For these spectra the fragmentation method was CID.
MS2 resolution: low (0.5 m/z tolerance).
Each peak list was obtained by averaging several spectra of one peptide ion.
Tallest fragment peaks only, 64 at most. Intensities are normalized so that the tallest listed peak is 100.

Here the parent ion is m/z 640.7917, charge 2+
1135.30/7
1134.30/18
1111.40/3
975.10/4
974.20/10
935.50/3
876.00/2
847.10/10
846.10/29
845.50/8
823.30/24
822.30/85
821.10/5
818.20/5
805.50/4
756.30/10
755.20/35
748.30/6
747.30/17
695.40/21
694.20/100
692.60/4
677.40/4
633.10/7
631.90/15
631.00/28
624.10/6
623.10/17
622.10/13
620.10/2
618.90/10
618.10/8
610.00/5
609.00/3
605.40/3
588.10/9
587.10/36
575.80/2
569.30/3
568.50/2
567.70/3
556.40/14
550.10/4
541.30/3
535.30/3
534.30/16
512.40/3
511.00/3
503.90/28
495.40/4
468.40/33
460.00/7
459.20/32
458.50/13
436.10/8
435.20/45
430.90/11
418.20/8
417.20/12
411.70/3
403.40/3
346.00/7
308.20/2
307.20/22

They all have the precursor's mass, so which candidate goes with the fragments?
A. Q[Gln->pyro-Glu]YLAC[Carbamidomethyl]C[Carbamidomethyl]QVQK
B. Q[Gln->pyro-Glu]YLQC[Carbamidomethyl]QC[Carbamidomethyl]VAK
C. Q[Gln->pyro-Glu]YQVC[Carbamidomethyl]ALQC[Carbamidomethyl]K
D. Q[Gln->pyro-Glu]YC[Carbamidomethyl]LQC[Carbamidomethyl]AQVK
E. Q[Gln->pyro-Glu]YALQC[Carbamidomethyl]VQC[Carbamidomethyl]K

Q[Gln->pyro-Glu]YALQC[Carbamidomethyl]VQC[Carbamidomethyl]K, option E. Matching b and y ions: 6 for A, 3 for B, 8 for C, 5 for D and 16 for E.

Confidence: firm
Ions assigned:
307.20,y2
346.00,b3
411.70,y6++
417.20,y3-H2O
435.20,y3
436.10,y3 isotope
459.20,b4
468.40,y7++
503.90,y8++
534.30,y4
535.30,y4 isotope
569.30,b5-H2O
587.10,b5
588.10,b5 isotope
694.20,y5
747.30,b6
748.30,b6 isotope
822.30,y6
823.30,y6 isotope
846.10,b7
847.10,b7 isotope
935.50,y7
974.20,b8
975.10,b8 isotope
1134.30,b9
1135.30,b9 isotope